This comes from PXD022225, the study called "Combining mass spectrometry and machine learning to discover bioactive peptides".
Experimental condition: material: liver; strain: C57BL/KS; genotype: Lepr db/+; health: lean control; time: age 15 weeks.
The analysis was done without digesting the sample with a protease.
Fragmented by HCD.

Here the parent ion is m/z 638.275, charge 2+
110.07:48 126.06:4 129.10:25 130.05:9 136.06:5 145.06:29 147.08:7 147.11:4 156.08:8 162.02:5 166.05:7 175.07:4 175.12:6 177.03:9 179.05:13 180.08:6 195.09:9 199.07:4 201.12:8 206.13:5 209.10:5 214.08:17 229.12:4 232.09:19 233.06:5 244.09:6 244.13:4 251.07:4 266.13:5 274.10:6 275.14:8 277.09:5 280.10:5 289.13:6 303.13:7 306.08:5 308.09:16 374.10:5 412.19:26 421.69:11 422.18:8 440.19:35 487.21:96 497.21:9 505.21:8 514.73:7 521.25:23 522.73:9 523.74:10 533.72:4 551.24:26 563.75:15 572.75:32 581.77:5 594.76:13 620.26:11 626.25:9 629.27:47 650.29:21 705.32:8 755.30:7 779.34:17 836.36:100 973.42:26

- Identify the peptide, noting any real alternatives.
  SSGAHGEEGSARM, probability 99%

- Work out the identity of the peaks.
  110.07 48 imm(H)
126.06 4 ?
129.10 25 ?
130.05 9 ?
136.06 5 ?
145.06 29 internal-SG
147.08 7 a2
147.11 4 ?
156.08 8 ?
162.02 5 ?
166.05 7 ?
175.07 4 b2
175.12 6 ?
177.03 9 ?
179.05 13 ?
180.08 6 ?
195.09 9 internal-HG
199.07 4 ?
201.12 8 ?
206.13 5 ?
209.10 5 internal-AH
214.08 17 b3-18
229.12 4 ?
232.09 19 b3
233.06 5 ?
244.09 6 ?
244.13 4 ?
251.07 4 ?
266.13 5 internal-GAH
274.10 6 internal-EGS
275.14 8 a4
277.09 5 ?
280.10 5 ?
289.13 6 y2-17
303.13 7 b4
306.08 5 ?
308.09 16 ?
374.10 5 ?
412.19 26 a5
421.69 11 ?
422.18 8 b5-18
440.19 35 b5
487.21 96 y9^2
497.21 9 b6
505.21 8 ?
514.73 7 ?
521.25 23 y5
522.73 9 y10^2
523.74 10 ?
533.72 4 ?
551.24 26 y11^2
563.75 15 b12^2
572.75 32 ?
581.77 5 ?
594.76 13 y12^2
620.26 11 ?
626.25 9 b7
629.27 47 p-18^2
650.29 21 y6
705.32 8 ?
755.30 7 b8
779.34 17 y7
836.36 100 y8
973.42 26 y9

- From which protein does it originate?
  Cytochrome c oxidase subunit 6A1, mitochondrial (Cox6a1, P43024), residues 27 to 39.